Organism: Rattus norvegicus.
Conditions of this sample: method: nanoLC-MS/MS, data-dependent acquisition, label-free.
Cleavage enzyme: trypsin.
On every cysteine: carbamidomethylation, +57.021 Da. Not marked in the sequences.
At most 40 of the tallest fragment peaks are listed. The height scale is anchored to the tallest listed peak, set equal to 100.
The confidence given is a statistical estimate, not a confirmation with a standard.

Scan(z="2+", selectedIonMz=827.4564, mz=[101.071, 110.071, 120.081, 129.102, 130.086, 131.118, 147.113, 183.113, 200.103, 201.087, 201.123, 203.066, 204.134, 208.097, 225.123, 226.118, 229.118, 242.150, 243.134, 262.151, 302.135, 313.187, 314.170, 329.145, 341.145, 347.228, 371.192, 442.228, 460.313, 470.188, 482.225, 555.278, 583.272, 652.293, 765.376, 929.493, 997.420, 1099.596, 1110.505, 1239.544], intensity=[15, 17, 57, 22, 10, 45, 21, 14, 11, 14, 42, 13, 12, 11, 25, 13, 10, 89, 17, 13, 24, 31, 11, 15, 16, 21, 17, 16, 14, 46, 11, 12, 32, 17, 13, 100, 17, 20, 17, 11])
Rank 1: LQAELGIPQDQ(+0.98)ISIK
Confidence in the match: tentative, 50%
Runners-up: LQAELGIPQ(+0.98)DQISIK, tentative, 45%
Localization is not certain.
Precursor neutral mass: 1652.898 Da
Fragment annotation for the leading candidate:
ion	m/z
immonium Q	101.071
y1-H2O	129.102
y1-NH3	130.086
y1	147.113
b2-NH3	225.123
b2	242.150
b3	313.187
internal AEL	314.170
internal QAE	329.145
internal PQD	341.145
y3	347.228
internal AELG	371.192
b4	442.228
y4	460.313
internal PQDQ(+0.98)	470.188
internal PQDQ(+0.98)I	583.272
y8	929.493
y10	1099.596